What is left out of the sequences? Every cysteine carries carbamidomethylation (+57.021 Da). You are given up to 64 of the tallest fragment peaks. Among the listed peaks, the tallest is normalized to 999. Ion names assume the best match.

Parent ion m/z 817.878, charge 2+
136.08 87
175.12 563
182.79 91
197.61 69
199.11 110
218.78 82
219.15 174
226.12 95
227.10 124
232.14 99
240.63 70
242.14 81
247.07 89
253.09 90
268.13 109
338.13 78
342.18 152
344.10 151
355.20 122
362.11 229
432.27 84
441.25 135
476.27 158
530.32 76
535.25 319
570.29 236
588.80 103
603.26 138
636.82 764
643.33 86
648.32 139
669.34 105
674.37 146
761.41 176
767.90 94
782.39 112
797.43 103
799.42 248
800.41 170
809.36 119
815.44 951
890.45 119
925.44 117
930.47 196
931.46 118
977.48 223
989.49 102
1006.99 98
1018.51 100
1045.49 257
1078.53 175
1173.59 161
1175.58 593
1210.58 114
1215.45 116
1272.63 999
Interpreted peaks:
175.12  y1+
232.14  y2+
476.27  y4+
815.44  y7+
930.47  y8+
1045.49  y9+
1173.59  y10+
247.07  b2+
797.43  y7-H2O+
809.36  precursor-NH3++
First choice: MDTNKDDPELMLGR - very high
Formula: C66H111N19O25S2; Calculated mass: 1633.7440 Da; Matched intensity: 25%; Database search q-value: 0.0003; Protein: Serine/threonine-protein kinase mTOR (MTOR, P42345); Protein positions: 1467-1480; Precursor neutral mass: 1633.741 Da
Apparently also in the isolation window: NSCPPTSELLGTSDR, 2+, precursor 817.38. Ions: b3+ 362.11, y5+ 535.25, y7+ 761.41, y8+ 890.45, y10+ 1078.53, y11+ 1175.58, y12+ 1272.63

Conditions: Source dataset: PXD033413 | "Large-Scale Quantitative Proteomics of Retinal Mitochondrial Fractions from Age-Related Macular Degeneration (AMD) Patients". Species of origin: Homo sapiens. Sample details: material: retinal pigment epithelium, organelle-enriched fraction; clinical group: no AMD (Minnesota Grading System stage 1). Peptides were generated by digestion with trypsin. Spectra from Orbitrap Fusion Lumos.